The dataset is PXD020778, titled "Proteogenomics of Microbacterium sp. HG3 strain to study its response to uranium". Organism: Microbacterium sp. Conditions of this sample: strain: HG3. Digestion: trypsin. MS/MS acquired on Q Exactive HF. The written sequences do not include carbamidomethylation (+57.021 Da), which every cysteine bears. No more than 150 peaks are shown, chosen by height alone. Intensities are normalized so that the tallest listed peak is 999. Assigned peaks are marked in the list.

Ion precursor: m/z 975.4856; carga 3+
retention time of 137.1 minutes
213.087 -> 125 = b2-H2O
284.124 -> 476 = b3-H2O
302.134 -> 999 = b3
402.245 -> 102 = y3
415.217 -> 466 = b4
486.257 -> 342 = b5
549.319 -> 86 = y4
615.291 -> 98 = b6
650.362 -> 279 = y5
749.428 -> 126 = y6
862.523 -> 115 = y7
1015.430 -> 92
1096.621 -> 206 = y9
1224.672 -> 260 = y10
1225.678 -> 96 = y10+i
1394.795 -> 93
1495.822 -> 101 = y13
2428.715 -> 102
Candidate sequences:
#1 (ac)-STAIAEAPADTTEETGIQSFIVTFNIR (99%)
Formula: C128H202N32O46; Matched intensity: 93%; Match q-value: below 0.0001; Precursor neutral mass: 2923.435 Da